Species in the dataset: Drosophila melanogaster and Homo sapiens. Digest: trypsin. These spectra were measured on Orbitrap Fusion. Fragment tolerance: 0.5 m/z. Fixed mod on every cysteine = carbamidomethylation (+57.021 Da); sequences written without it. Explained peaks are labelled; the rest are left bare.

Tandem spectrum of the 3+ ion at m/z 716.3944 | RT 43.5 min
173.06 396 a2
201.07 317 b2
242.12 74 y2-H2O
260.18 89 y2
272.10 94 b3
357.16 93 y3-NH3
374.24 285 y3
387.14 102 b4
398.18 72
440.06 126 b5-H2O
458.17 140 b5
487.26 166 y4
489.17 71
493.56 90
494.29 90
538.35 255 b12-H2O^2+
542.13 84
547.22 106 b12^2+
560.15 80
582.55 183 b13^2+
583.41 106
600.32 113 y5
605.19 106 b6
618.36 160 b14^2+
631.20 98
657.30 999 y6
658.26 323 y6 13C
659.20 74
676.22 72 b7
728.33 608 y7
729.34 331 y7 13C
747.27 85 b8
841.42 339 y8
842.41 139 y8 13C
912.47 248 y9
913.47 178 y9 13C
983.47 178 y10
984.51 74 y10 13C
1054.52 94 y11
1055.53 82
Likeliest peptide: SLADAFAASTSAAAAIAGLINLK
Confidence: secure
Alternatives: none close
Modified residues: none; Mass error: -0.9 ppm; Intensity explained: 88%; Bond coverage: 17 of 22; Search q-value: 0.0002; Precursor neutral mass: 2146.161 Da; Residues whose order the peaks leave open: S1-L2, S9-A12, L22-K23